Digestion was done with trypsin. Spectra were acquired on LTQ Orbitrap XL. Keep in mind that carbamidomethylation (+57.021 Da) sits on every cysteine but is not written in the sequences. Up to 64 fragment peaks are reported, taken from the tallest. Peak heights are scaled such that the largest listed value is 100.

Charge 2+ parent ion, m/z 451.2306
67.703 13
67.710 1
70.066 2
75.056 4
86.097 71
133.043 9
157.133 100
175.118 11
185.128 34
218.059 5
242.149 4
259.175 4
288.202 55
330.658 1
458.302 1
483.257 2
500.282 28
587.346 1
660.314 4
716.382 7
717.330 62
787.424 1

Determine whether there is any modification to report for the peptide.
No.

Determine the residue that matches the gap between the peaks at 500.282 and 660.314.
They sit 160.032 apart, and that matches cysteine (C) with carbamidomethylation (residue mass 160.031).

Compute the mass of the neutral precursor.
Result 900.447 Da; calc: (m/z − 1.00728) × 2.

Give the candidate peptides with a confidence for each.
ALGCPDIR (secure)

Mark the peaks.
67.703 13 none
67.710 1 none
70.066 2 imm. P
75.056 4 none
86.097 71 imm. L/I
133.043 9 imm. C(cam)
157.133 100 a2
175.118 11 y1
185.128 34 b2
218.059 5 int GC
242.149 4 b3
259.175 4 none
288.202 55 y2
330.658 1 y5^2
458.302 1 none
483.257 2 y4-NH3
500.282 28 y4
587.346 1 none
660.314 4 y5
716.382 7 none
717.330 62 y6
787.424 1 none

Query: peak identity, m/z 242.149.
The peak at m/z 242.149 comes from b3, that is, the first 3 residues (ALG), charge 1+.